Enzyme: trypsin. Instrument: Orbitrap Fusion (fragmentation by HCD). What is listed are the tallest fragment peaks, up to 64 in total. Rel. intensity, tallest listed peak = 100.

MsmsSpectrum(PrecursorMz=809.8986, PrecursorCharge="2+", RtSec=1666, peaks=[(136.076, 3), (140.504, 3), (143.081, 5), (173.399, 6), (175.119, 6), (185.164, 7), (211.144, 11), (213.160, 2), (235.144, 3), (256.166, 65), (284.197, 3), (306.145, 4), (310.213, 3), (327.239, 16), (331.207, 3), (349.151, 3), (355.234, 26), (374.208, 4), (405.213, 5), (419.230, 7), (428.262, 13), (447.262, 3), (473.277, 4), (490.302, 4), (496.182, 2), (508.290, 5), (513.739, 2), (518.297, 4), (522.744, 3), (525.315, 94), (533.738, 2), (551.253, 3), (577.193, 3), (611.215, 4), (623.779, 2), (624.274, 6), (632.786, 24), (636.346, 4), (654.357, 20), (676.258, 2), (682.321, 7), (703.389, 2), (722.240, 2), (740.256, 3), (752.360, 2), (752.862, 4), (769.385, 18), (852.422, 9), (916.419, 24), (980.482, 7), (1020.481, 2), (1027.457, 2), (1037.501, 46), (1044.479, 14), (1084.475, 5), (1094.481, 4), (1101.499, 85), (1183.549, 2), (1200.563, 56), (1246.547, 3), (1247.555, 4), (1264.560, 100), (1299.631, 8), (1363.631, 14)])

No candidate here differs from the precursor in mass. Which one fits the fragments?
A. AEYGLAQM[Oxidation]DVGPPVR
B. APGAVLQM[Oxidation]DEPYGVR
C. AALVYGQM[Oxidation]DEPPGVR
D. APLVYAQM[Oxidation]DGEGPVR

It is C, AALVYGQM[Oxidation]DEPPGVR. b and y ions with a match: 3 for A, 2 for B, 20 for C and 2 for D.

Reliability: 0.99
Annotation: 136.08 (imm(Y)), 143.08 (b(2)), 175.12 (y(1)), 185.16 (internal LV-CO), 213.16 (internal LV), 256.17 (b(3)), 284.20 (internal ALV), 327.24 (a(4)), 331.21 (y(3)), 349.15 (internal YGQ), 355.23 (b(4)), 428.26 (y(4)), 447.26 (internal ALVY), 490.30 (a(5)), 508.29 (y(5)-NH3), 513.74 (y(9)-H2O++), 518.30 (b(5)), 522.74 (y(9)++), 525.32 (y(5)), 551.25 (y(10)++), 623.78 (y(11)-H2O++), 624.27 (y(11)-NH3++), 632.79 (y(11)++), 636.35 (y(6)-H2O), 654.36 (y(6)), 682.32 (y(12)++), 752.36 (y(7)-NH3), 769.39 (y(7)), 852.42 (y(8)-CH4SO), 916.42 (y(8)), 980.48 (y(9)-CH4SO), 1027.46 (y(9)-NH3), 1037.50 (y(10)-CH4SO), 1044.48 (y(9)), 1084.48 (y(10)-NH3), 1094.48 (b(10)), 1101.50 (y(10)), 1200.56 (y(11)-CH4SO), 1246.55 (y(11)-H2O), 1247.56 (y(11)-H2O iso1), 1264.56 (y(11)), 1299.63 (y(12)-CH4SO), 1363.63 (y(12))